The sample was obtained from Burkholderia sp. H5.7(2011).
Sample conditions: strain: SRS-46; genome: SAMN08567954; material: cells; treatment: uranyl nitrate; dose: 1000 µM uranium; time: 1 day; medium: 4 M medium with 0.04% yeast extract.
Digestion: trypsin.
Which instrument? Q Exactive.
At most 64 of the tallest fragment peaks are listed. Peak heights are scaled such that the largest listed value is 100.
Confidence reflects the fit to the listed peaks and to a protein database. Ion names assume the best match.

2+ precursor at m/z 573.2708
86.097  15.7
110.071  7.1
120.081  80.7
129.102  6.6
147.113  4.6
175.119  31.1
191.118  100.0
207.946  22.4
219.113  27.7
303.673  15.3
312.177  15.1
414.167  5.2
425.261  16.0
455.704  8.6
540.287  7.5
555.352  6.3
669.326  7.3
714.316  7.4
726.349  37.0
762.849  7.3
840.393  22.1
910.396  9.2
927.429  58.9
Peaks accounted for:
175.119,y1 +R
312.177,y2 +H
425.261,y3 +I
540.287,y4 +D
669.326,y5 +E
726.349,y6 +G
840.393,y7 +N
927.429,y8 +S
219.113,b2 +AF
910.396,y8-NH3
455.704,y8-NH3++
191.118,a2
86.097,Imm-L/I
110.071,Imm-H
120.081,Imm-F
Candidates, best first:
#1 AFSNGEDIHR | 99%
Chemical formula: C48H72N16O17 | Backbone bonds with an ion: 8 of 9 | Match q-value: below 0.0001 | From protein: DNA polymerase I (polA, A0AB73FUS4) | Location: 715-724 | Neutral mass: 1144.527 Da | Residues whose order the peaks leave open: A1-F2